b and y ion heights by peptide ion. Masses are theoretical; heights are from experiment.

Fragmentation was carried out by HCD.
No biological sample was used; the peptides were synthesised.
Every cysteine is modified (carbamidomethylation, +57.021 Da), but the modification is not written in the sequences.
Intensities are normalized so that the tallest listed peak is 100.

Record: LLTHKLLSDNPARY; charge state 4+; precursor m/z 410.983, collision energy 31
  182.08;4 (y(1))
  227.18;14 (b(2))
  253.64;89 (y(4)++)
  297.19;2 (b(5)++)
  310.66;1 (y(5)++)
  328.22;2 (b(3))
  338.18;17 (y(2))
  341.21;1 (b(9)+++)
  353.73;3 (b(6)++)
  409.22;66 (y(3))
  410.28;2 (b(7)++)
  438.57;1 (y(11)+++)
  453.79;3 (b(8)++)
  465.28;2 (b(4))
  472.25;1 (y(12)+++)
  506.27;100 (y(4))
  511.31;11 (b(9)++)
  568.33;2 (b(10)++)
  588.82;1 (y(10)++)
  593.38;9 (b(5))
  620.32;2 (y(5))
  706.46;5 (b(6))
  735.34;1 (y(6))
  819.55;1 (b(7))
  906.58;1 (b(8))
  1021.60;1 (b(9))

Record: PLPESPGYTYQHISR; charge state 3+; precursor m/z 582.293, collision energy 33
  175.12;39 (y(1))
  211.14;61 (b(2))
  262.15;21 (y(2))
  375.24;27 (y(3))
  534.27;16 (y(8)++)
  562.78;23 (y(9)++)
  611.30;100 (y(10)++)
  640.35;36 (y(5))
  654.82;84 (y(11)++)
  719.34;20 (y(12)++)
  767.87;49 (y(13)++)
  803.42;29 (y(6))
  904.46;40 (y(7))
  1124.55;23 (y(9))
  1221.60;63 (y(10))
  1308.63;24 (y(11))

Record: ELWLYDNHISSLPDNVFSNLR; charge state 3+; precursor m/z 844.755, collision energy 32
  175.12;18 (y(1))
  243.13;19 (b(2))
  429.21;23 (b(3))
  489.28;13 (y(4))
  531.27;20 (y(9)++)
  636.35;58 (y(5))
  735.41;15 (y(6))
  849.46;26 (y(7))
  964.48;16 (y(8))
  995.98;10 (y(17)++)
  1052.53;11 (y(18)++)
  1061.54;100 (y(9))
  1145.57;15 (y(19)++)
  1174.62;10 (y(10))
  1261.65;14 (y(11))
  1348.69;33 (y(12))
  1461.77;9 (y(13))

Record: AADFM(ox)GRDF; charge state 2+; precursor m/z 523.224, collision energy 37
  143.08;67 (b(2))
  166.09;7 (y(1))
  258.11;49 (b(3))
  281.11;6 (y(2))
  321.14;4 (y(5)++)
  394.67;12 (y(6)++)
  405.18;2 (b(4))
  437.21;4 (y(3))
  452.19;1 (y(7)++)
  494.24;100 (y(4))
  641.27;72 (y(5))
  788.34;32 (y(6))
  880.36;1 (b(8))
  903.37;34 (y(7))
  974.40;8 (y(8))

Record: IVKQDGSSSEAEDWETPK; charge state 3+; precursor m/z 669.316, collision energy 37
  147.11;22 (y(1))
  213.16;19 (b(2))
  244.17;100 (y(2))
  345.21;42 (y(3))
  469.31;4 (b(4))
  474.26;13 (y(4))
  584.34;4 (b(5))
  641.36;3 (b(6))
  660.34;32 (y(5))
  728.39;3 (b(7))
  775.36;35 (y(6))
  897.39;4 (y(16)++)
  902.46;3 (b(9))
  904.40;30 (y(7))
  975.44;34 (y(8))
  1031.50;4 (b(10))
  1104.48;8 (y(9))
  1191.52;3 (y(10))

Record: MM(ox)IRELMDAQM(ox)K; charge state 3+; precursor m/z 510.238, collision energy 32
  147.11;75 (y(1))
  274.64;9 (b(4)++)
  279.08;36 (b(2))
  294.15;60 (y(2))
  339.16;33 (b(5)++)
  370.16;8 (y(6)++)
  395.70;27 (b(6)++)
  422.21;15 (y(3))
  493.24;64 (y(4))
  518.73;25 (b(8)++)
  548.27;8 (b(4))
  569.27;19 (y(9)++)
  608.27;92 (y(5))
  625.82;100 (y(10)++)
  677.31;64 (b(5))
  699.33;80 (y(11)++)
  739.31;33 (y(6))
  790.40;86 (b(6))
  1107.50;9 (b(9))

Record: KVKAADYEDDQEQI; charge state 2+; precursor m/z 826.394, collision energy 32
  132.10;29 (y(1))
  228.17;47 (b(2))
  260.16;81 (y(2))
  356.27;35 (b(3))
  389.20;13 (y(3))
  427.30;29 (b(4))
  453.24;8 (b(8)++)
  498.34;39 (b(5))
  510.75;27 (b(9)++)
  517.26;8 (y(4))
  568.27;95 (b(10)++)
  613.37;84 (b(6))
  632.29;69 (y(5))
  632.30;69 (b(11)++)
  696.82;100 (b(12)++)
  760.85;59 (b(13)++)
  776.43;59 (b(7))
  905.47;62 (b(8))
  1020.50;52 (b(9))
  1135.53;73 (b(10))
  1263.59;51 (b(11))
  1392.63;53 (b(12))

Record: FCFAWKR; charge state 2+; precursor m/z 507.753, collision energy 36
  175.12;35 (y(1))
  280.67;2 (y(4)++)
  303.21;10 (y(2))
  308.11;29 (b(2))
  354.20;5 (y(5)++)
  434.22;16 (y(6)++)
  455.17;3 (b(3))
  489.29;24 (y(3))
  526.21;1 (b(4))
  560.33;54 (y(4))
  707.40;100 (y(5))
  867.43;35 (y(6))

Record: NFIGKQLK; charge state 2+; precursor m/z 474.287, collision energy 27
  147.11;20 (y(1))
  260.20;6 (y(2))
  262.12;65 (b(2))
  343.73;11 (y(6)++)
  375.20;20 (b(3))
  388.26;8 (y(3))
  417.27;34 (y(7)++)
  432.22;1 (b(4))
  516.35;4 (y(4))
  560.32;1 (b(5))
  573.37;80 (y(5))
  686.46;100 (y(6))
  688.38;8 (b(6))
  801.46;9 (b(7))
  833.52;4 (y(7))

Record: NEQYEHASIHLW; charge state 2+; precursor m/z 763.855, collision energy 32
  205.10;43 (y(1))
  244.09;41 (b(2))
  318.18;50 (y(2))
  372.15;53 (b(3))
  432.23;5 (y(7)++)
  436.68;2 (b(7)++)
  455.24;43 (y(3))
  480.20;5 (b(8)++)
  496.75;2 (y(8)++)
  535.21;13 (b(4))
  568.32;5 (y(4))
  578.28;7 (y(9)++)
  605.27;100 (b(10)++)
  642.31;8 (y(10)++)
  655.36;16 (y(5))
  661.81;22 (b(11)++)
  664.26;7 (b(5))
  706.83;6 (y(11)++)
  726.39;19 (y(6))
  801.32;23 (b(6))
  863.45;31 (y(7))
  872.35;29 (b(7))
  959.39;42 (b(8))
  992.49;20 (y(8))
  1072.47;66 (b(9))
  1155.56;25 (y(9))
  1209.53;21 (b(10))
  1283.62;7 (y(10))
  1322.61;3 (b(11))

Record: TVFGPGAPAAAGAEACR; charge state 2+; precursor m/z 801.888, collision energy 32
  175.12;6 (y(1))
  201.12;17 (b(2))
  335.15;1 (y(2))
  348.19;4 (b(3))
  405.21;3 (b(4))
  406.19;4 (y(3))
  487.23;14 (y(10)++)
  522.75;1 (y(11)++)
  535.23;3 (y(4))
  559.29;1 (b(6))
  599.79;31 (y(13)++)
  606.27;2 (y(5))
  628.30;12 (y(14)++)
  630.32;8 (b(7))
  663.29;10 (y(6))
  701.83;10 (y(15)++)
  727.38;2 (b(8))
  734.33;10 (y(7))
  798.41;2 (b(9))
  805.36;8 (y(8))
  876.40;5 (y(9))
  973.45;100 (y(10))
  1044.49;6 (y(11))
  1101.51;6 (y(12))
  1198.56;14 (y(13))
  1255.58;8 (y(14))
  1402.65;4 (y(15))

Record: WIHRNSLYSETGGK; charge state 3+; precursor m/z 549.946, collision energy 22
  300.17;13 (b(2))
  362.20;2 (y(4))
  371.17;5 (y(7)++)
  397.71;9 (b(6)++)
  454.25;23 (b(7)++)
  535.78;10 (b(8)++)
  578.28;14 (y(6))
  606.30;5 (y(11)++)
  643.82;6 (b(10)++)
  674.83;100 (y(12)++)
  731.38;15 (y(13)++)
  741.34;28 (y(7))
  854.43;3 (y(8))
  907.49;2 (b(7))